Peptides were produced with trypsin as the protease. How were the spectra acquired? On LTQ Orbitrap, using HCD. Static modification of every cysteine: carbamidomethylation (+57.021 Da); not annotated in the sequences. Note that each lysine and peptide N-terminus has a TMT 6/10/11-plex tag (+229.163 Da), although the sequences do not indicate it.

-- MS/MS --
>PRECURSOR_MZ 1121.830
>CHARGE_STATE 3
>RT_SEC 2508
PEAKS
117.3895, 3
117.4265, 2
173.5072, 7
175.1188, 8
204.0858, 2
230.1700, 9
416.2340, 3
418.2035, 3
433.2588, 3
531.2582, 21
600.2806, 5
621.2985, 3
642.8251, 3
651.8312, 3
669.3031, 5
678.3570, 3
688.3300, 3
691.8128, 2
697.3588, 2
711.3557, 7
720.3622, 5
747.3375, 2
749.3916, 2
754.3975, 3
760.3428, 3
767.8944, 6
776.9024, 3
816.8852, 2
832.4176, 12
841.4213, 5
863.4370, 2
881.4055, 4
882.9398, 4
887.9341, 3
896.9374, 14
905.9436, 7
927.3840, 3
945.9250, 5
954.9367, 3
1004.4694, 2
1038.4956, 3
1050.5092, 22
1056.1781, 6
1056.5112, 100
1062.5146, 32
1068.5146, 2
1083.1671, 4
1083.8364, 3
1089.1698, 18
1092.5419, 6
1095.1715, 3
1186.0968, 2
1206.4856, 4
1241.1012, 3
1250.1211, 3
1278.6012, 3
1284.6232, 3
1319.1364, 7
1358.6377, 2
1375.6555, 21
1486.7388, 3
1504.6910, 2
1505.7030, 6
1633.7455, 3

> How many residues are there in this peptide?
Its length is 24 residues.

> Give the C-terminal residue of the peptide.
Arginine, written R.

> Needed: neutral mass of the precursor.
Taking the proton mass 1.00728 off the m/z and then multiplying by 3 gives 3362.468 Da.

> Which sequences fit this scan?
GEDS(ph)S(ph)EEKHLEEPGETQNAFLNER
Certainty: 99%
Other contenders: none in contention

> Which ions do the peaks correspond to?
y_1 at 175.1188 | intact tag at 230.1700 | b_2 at 416.2340 | y_3 at 418.2035 | b_3 at 531.2582 | b_4-H3PO4 at 600.2806 | y_5 at 678.3570 | y_12++ at 688.3300 | b_8-H3PO4++ at 691.8128 | y_6 at 749.3916 | b_9-H3PO4++ at 760.3428 | b_10-H3PO4++ at 816.8852 | y_7 at 863.4370 | b_11-H3PO4++ at 881.4055 | b_12-H3PO4++ at 945.9250 | parent-H3PO4+++ at 1089.1698 | y_9 at 1092.5419 | y_19-H2O++ at 1241.1012 | y_19++ at 1250.1211 | y_11 at 1278.6012 | y_20-H3PO4++ at 1284.6232 | y_12-NH3 at 1358.6377 | y_12 at 1375.6555 | y_13 at 1504.6910 | y_14 at 1633.7455

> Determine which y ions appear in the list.
y1, y3, y5, y6, y7, y9, y11, y12, y13, y14 and y19.

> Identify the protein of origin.
Secretogranin-1 (CHGB, P05060), residues 179 to 202.

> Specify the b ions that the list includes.
b2 and b3.

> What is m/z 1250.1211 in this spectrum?
You are looking at y_19++ at m/z 1250.1211, which corresponds to the last 19 residues (EEKHLEEPGETQNAFLNER), charge 2+.